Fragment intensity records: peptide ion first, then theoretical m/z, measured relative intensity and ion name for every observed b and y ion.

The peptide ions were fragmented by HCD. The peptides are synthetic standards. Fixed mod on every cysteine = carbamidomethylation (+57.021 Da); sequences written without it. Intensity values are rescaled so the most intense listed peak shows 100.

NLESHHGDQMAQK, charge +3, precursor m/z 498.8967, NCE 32
147.1128 46 y(1)
228.1343 30 b(2)
346.2085 30 y(3)
457.7111 28 y(8)²⁺
477.2490 24 y(4)
526.2405 24 y(9)²⁺
569.7565 68 y(10)²⁺
605.3076 22 y(5)
634.2778 100 y(11)²⁺
690.8199 33 y(12)²⁺
777.3560 58 y(7)
914.4149 24 y(8)

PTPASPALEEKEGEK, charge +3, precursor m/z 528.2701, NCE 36
147.1128 29 y(1)
199.1077 76 b(2)
276.1554 2 y(2)
333.1768 25 y(3)
367.1976 3 b(4)
454.2296 17 b(5)
462.2195 40 y(4)
481.2455 12 y(8)²⁺
516.7640 11 y(9)²⁺
565.2904 100 y(10)²⁺
590.3144 36 y(5)
608.8064 63 y(11)²⁺
622.3195 14 b(7)
644.3250 15 y(12)²⁺
692.8514 26 y(13)²⁺
719.3570 43 y(6)
743.3752 3 y(14)²⁺
848.3996 60 y(7)
961.4836 54 y(8)
1032.5208 37 y(9)
1129.5735 90 y(10)
1216.6056 31 y(11)
1287.6427 17 y(12)

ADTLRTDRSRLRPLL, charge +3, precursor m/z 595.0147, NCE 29
132.1019 10 y(1)
187.0713 4 b(2)
288.1190 3 b(3)
342.2387 4 y(3)
427.7822 6 y(7)²⁺
465.2436 10 b(8)²⁺
505.8327 100 y(8)²⁺
773.3788 43 b(7)

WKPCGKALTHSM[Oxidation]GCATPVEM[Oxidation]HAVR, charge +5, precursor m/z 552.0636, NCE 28
175.1190 12 y(1)
241.6453 10 y(4)²⁺
274.1874 9 y(2)
315.1630 30 y(5)²⁺
318.8324 5 y(8)³⁺
345.2245 23 y(3)
379.1943 6 b(6)²⁺
379.6843 15 y(6)²⁺
414.7129 4 b(7)²⁺
422.8853 3 b(11)³⁺
471.8970 8 b(12)³⁺
477.7449 100 y(8)²⁺
482.2834 42 y(4)
490.9042 5 b(13)³⁺
497.5565 6 y(13)³⁺
526.5671 13 y(14)³⁺
528.2687 18 y(9)²⁺
544.2477 24 b(14)³⁺
563.7873 12 y(10)²⁺
567.9268 17 b(15)³⁺
572.2535 7 y(15)³⁺
590.3082 13 b(10)²⁺
601.6094 32 b(16)³⁺
605.9360 10 y(16)³⁺
629.3188 25 y(5)
643.8026 61 y(11)²⁺
667.3098 21 y(18)³⁺
672.3134 18 y(12)²⁺
709.9973 5 b(19)³⁺
710.0081 5 y(19)³⁺
729.0152 7 y(20)³⁺
745.8311 17 y(13)²⁺
758.3614 35 y(6)
782.3588 6 y(21)³⁺
851.3865 12 b(15)²⁺
857.4298 8 y(7)
901.9104 13 b(16)²⁺
954.4825 25 y(8)

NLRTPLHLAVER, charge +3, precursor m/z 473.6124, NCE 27
175.1190 6 y(1)
228.1343 1 b(2)
243.1452 1 b(4)²⁺
291.6715 4 b(5)²⁺
294.1792 1 y(5)²⁺
304.1616 1 y(2)
348.2136 1 b(6)²⁺
362.7086 23 y(6)²⁺
384.2354 1 b(3)
416.7430 50 b(7)²⁺
467.7771 2 y(8)²⁺
473.2851 22 b(8)²⁺
474.2671 100 y(4)
485.2831 4 b(4)
508.8036 7 b(9)²⁺
518.3009 2 y(9)²⁺
558.3378 2 b(10)²⁺
582.3358 1 b(5)
587.3511 52 y(5)
596.3515 3 y(10)²⁺
622.8591 2 b(11)²⁺
652.8935 1 y(11)²⁺
695.4199 49 b(6)
724.4100 7 y(6)
832.4788 4 b(7)
837.4941 1 y(7)

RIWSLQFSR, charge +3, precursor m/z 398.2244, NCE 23
175.1190 9 y(1)
205.1133 3 y(3)²⁺
228.6395 3 b(3)²⁺
262.1510 15 y(2)
269.1426 6 y(4)²⁺
270.1924 5 b(2)
272.1555 3 b(4)²⁺
325.6847 2 y(5)²⁺
328.6976 3 b(5)²⁺
409.2194 95 y(3)
456.2718 10 b(3)
537.2780 95 y(4)
543.3038 100 b(4)
650.3621 7 y(5)
656.3879 47 b(5)
737.3940 3 y(6)
784.4464 10 b(6)

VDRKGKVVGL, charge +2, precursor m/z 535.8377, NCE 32
132.1019 7 y(1)
189.1234 14 y(2)
288.1918 11 y(3)
342.7112 10 b(6)²⁺
371.2037 4 b(3)
392.2454 33 b(7)²⁺
428.7900 25 y(8)²⁺
441.7796 100 b(8)²⁺
470.2903 27 b(9)²⁺
486.3035 2 y(9)²⁺
499.2987 4 b(4)
684.4152 18 b(6)
700.4716 3 y(7)
783.4835 35 b(7)
882.5519 9 b(8)

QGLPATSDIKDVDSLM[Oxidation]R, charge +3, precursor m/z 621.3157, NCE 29
175.1190 7 y(1)
186.0873 21 b(2)
299.1714 33 b(3)
435.2384 2 y(3)
490.2475 11 y(8)²⁺
522.2704 50 y(4)
546.7896 19 y(9)²⁺
604.3030 7 y(10)²⁺
637.2974 10 y(5)
647.8190 7 y(11)²⁺
698.3428 22 y(12)²⁺
733.8614 24 y(13)²⁺
736.3658 10 y(6)
782.3878 100 y(14)²⁺
838.9298 9 y(15)²⁺
844.4140 2 b(16)²⁺
851.3928 20 y(7)
867.4406 3 y(16)²⁺
883.4520 2 b(9)
979.4877 10 y(8)
1092.5718 2 y(9)

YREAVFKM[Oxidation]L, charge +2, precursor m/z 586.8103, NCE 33
132.1019 1 y(1)
279.1373 25 y(2)
320.1717 2 b(2)
407.2323 4 y(3)
447.7452 2 b(7)²⁺
449.2143 3 b(3)
520.2514 4 b(4)
521.2629 14 b(8)²⁺
554.3007 3 y(4)
619.3198 26 b(5)
766.3882 44 b(6)
894.4832 100 b(7)

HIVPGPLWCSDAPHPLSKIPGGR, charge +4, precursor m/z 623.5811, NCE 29
175.1190 4 y(1)
193.6110 4 y(4)²⁺
251.1503 10 b(2)
289.1619 1 y(3)
301.1765 21 b(6)²⁺
350.2187 26 b(3)
357.7165 3 y(7)²⁺
357.7185 3 b(7)²⁺
386.2146 28 y(4)
450.7581 9 b(8)²⁺
462.7849 10 y(9)²⁺
499.2987 6 y(5)
504.2929 65 b(5)
530.7735 3 b(9)²⁺
531.2719 7 y(15)³⁺
579.8408 18 y(11)²⁺
593.2983 11 y(16)³⁺
593.2996 11 b(16)³⁺
615.3593 27 y(12)²⁺
663.3439 5 y(18)³⁺
672.8727 25 y(13)²⁺
714.4257 82 y(7)
714.4297 82 b(7)
714.7020 7 y(20)³⁺
716.3888 80 y(14)²⁺
796.4041 100 y(15)²⁺
889.4438 40 y(16)²⁺
889.4458 40 b(16)²⁺
900.5090 15 b(8)
924.5625 25 y(9)
945.9858 6 y(17)²⁺
1158.6742 7 y(11)

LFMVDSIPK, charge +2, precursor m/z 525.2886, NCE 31
147.1128 7 y(1)
244.1656 81 y(2)
261.1598 50 b(2)
357.2496 2 y(3)
392.2002 2 b(3)
395.2124 2 y(7)²⁺
444.2816 11 y(4)
559.3086 21 y(5)
658.3770 43 y(6)
789.4175 100 y(7)
936.4859 27 y(8)

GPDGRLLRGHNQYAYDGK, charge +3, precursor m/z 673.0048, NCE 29
147.1128 15 y(1)
155.0815 1 b(2)
204.1343 67 y(2)
270.1085 2 b(3)
319.1612 13 y(3)
433.2538 3 b(8)²⁺
482.2245 7 y(4)
483.2310 2 b(5)
530.2939 2 b(10)²⁺
553.2617 3 y(5)
587.3154 4 b(11)²⁺
651.3447 10 b(12)²⁺
732.8763 8 b(13)²⁺
767.8917 2 y(13)²⁺
768.3950 23 b(14)²⁺
849.9266 19 b(15)²⁺
907.4401 100 b(16)²⁺
935.9508 21 b(17)²⁺

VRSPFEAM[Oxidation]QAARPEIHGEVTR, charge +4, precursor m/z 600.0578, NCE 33
172.1080 1 b(3)²⁺
175.1190 13 y(1)
256.1768 6 b(2)
276.1666 2 y(2)
294.1686 3 b(5)²⁺
343.2088 6 b(3)
349.6826 55 y(6)²⁺
358.6899 9 b(6)²⁺
375.2350 10 y(3)
394.2085 11 b(7)²⁺
406.2247 20 y(7)²⁺
467.7262 3 b(8)²⁺
488.5953 7 y(13)³⁺
504.2776 10 y(4)
519.2723 5 y(9)²⁺
531.7555 2 b(9)²⁺
537.6071 8 y(14)³⁺
561.2991 100 y(5)
587.3300 22 b(5)
597.3229 3 y(10)²⁺
604.3004 2 y(16)³⁺
612.9773 3 b(16)³⁺
631.9844 2 b(17)³⁺
632.8415 29 y(11)²⁺
668.3600 59 y(12)²⁺
674.9987 2 b(18)³⁺
680.8431 3 b(12)²⁺
685.6741 3 y(18)³⁺
698.3580 15 y(6)
716.3726 44 b(6)
729.3695 3 b(13)²⁺
732.3893 63 y(13)²⁺
787.4097 36 b(7)
793.8908 63 b(14)²⁺
805.9070 15 y(14)²⁺
811.4421 3 y(7)
841.4256 8 y(15)²⁺
850.4329 34 b(15)²⁺
905.9468 3 y(16)²⁺
934.4451 5 b(8)
947.4730 3 b(17)²⁺
979.4811 2 y(17)²⁺
1037.5375 7 y(9)
1062.5037 1 b(9)

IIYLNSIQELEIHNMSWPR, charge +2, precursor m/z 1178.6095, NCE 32
175.1190 37 y(1)
227.1754 53 b(2)
272.1717 52 y(2)
390.2387 45 b(3)
545.2831 22 y(4)
790.3665 39 y(6)
927.4254 100 y(7)
1040.5094 67 y(8)
1169.5520 69 y(9)
1282.6361 49 y(10)
1411.6787 49 y(11)
1539.7373 96 y(12)
1652.8213 35 y(13)
1739.8534 29 y(14)
1853.8962 39 y(15)